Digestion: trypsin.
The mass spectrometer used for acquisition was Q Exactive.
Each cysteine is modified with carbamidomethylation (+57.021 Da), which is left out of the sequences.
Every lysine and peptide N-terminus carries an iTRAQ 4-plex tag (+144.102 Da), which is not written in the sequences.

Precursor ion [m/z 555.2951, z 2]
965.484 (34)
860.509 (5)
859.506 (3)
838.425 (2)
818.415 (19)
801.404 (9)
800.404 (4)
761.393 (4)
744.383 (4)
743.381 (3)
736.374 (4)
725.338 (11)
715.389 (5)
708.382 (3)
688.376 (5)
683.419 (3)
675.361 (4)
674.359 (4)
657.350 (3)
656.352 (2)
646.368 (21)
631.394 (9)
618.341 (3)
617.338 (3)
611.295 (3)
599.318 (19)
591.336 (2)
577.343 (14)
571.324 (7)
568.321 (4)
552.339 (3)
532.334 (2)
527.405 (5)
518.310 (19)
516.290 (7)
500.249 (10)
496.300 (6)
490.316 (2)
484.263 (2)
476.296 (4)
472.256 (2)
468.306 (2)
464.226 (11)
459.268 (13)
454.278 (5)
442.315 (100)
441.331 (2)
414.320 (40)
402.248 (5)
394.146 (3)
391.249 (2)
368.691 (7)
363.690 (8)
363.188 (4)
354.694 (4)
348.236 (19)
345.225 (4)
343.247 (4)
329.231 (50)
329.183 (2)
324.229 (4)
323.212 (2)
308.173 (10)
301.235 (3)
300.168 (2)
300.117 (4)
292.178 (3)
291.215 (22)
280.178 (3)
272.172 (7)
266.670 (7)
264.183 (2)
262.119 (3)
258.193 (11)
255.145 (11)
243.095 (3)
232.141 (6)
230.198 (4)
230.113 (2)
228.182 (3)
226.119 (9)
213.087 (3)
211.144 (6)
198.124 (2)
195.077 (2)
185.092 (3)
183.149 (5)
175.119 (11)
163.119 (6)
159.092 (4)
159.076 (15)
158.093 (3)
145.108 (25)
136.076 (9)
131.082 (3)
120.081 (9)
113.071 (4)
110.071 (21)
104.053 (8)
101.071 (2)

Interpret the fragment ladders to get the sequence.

The precursor m/z of 555.2951 at charge 2+ translates to a neutral mass of 1108.576 Da.

y ions read from the C-terminal end; the starting point is water plus a proton (19.018):
y1 175.119: +156.101 = R
y2 272.172: +97.053 = P
y ion 646.368: +374.196 = a gap, left open
y ion 761.393: +115.025 = D
y ion 818.415: +57.022 = G
Subtracting the last y ion from MH+: 291.17 = F with the terminal +144.10

For the b series, read from the N-terminus and start from a proton (1.007):
b1 292.178: +291.171 = F with the terminal +144.10
b3 464.226: +172.048 = perhaps D + G (order unknown)
b4 611.295: +147.069 = F
b5 725.338: +114.043 = N
b6 838.425: +113.087 = L/I
Gap from the last b ion to MH+ - H2O: 253.15 = perhaps P + R (order unknown)

Peptide: FGDFNLPR | calculated mass: 1108.579 Da. The steps do not tell L from I, so the letters chosen there are not shown by the ladders.

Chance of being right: 99%
Assignments: tag ion (145.108), y5 (646.368), y7 (818.415), b5 (725.338), y2-17 (255.145), y1 (175.119), b3 (464.226), imm F (120.081), y2 (272.172), y7-18 (800.404), y6 (761.393), y1-17 (158.093), b4 (611.295), y6-18 (743.381), b1 (292.178), b6 (838.425), a1 (264.183)